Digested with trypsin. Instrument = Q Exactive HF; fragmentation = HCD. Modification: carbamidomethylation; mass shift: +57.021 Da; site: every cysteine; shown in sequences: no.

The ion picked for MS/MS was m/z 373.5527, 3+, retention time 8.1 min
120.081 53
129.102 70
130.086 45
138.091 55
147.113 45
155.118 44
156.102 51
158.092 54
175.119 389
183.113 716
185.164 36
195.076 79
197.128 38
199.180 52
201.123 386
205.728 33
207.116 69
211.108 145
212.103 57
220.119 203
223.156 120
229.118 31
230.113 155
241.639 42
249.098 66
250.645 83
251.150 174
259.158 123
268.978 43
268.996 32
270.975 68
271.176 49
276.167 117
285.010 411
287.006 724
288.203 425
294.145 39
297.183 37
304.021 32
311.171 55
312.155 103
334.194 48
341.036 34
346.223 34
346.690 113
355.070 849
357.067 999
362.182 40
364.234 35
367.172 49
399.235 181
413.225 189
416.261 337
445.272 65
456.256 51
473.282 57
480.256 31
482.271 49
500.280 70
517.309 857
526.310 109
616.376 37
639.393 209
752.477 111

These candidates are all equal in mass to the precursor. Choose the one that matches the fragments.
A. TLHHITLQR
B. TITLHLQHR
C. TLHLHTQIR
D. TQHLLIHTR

Candidate D.

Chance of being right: 0.99
Labelled peaks:
158.09	y1-NH3
175.12	y1
207.12	y3²⁺
212.10	b2-H2O
230.11	b2
276.17	y2
297.18	y7³⁺
367.17	b3
413.23	y3
445.27	y7²⁺
480.26	b4
526.31	y4
639.39	y5
752.48	y6